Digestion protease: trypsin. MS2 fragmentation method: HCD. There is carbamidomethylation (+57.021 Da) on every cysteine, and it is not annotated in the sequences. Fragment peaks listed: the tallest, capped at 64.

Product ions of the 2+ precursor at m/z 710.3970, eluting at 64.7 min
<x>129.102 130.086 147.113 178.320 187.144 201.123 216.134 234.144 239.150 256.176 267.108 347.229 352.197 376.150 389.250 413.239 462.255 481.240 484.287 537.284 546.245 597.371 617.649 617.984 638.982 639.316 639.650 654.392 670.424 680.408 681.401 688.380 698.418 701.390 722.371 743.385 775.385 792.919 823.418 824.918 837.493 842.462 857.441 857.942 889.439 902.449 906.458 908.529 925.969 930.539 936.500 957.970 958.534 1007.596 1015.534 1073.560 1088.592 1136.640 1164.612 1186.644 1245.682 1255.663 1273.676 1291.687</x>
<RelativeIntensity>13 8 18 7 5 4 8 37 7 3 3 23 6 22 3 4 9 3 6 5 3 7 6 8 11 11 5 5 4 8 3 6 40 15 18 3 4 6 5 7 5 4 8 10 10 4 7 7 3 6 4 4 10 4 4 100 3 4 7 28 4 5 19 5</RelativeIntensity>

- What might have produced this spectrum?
  VRVELTPYDLSK
Estimated probability: 99%

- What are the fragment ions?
  y1 at 147.113, y2 at 234.144, y3 at 347.229, y4 at 462.255, y6 at 722.371, y7 at 823.418, y8 at 936.500, y10 at 1164.612, b2 at 256.176, b4 at 484.287, b5 at 597.371, b6 at 698.418, b8 at 958.534, b9 at 1073.560, b9++ at 537.284, b10 at 1186.644, b11 at 1273.676, y1-H2O at 129.102, y1-NH3 at 130.086, y2-H2O at 216.134, b2-NH3 at 239.150, b6-H2O at 680.408, b11-H2O at 1255.663, a6 at 670.424, a8 at 930.539, a11 at 1245.682, precursor-H2O++ at 701.390, int LS at 201.123, int PYD at 376.150

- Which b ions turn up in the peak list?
  b2, b4, b5, b6, b8, b9, b10 and b11.

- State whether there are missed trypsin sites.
  1, after R2.